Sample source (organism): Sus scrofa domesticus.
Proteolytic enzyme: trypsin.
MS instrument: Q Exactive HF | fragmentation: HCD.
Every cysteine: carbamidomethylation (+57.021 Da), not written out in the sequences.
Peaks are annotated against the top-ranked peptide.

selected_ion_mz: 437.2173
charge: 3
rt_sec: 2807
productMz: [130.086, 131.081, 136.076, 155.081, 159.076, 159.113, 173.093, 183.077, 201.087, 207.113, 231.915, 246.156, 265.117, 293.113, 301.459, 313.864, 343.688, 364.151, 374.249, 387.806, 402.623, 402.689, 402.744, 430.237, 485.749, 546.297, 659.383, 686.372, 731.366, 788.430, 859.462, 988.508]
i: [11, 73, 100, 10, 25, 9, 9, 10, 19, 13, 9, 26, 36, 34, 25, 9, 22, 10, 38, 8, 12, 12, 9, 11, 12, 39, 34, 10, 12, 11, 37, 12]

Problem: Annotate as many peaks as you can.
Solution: 374.249 [y3 +ARK] | 546.297 [y5 +GD] | 659.383 [y6 +L] | 788.430 [y7 +E] | 859.462 [y8 +A] | 430.237 [y8 2+] | 988.508 [y9 +E] | 159.076 [b2 +SA] | 130.086 [y1-NH3] | 485.749 [y9-H2O 2+] | 131.081 [a2] | 173.093 [internal EA-CO] | 183.077 [internal EA-H2O] | 201.087 [internal EA] | 265.117 [internal YE-CO] | 293.113 [internal YE] | 364.151 [internal AYE] | 136.076 [imm(Y)]

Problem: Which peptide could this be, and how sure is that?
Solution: {"SAYEAELGDARK": "confident"}

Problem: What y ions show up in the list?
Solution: y3, y5, y6, y7, y8 and y9.

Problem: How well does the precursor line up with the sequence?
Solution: The m/z calculates to 437.2176, so the error is -0.7 ppm.

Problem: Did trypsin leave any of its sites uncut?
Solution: Cleavage was missed after R11, for a total of 1.

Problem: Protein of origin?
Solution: Prelamin-A/C (LMNA, Q3ZD69), residues 79 to 90; it is shared, with other genes numbering 3.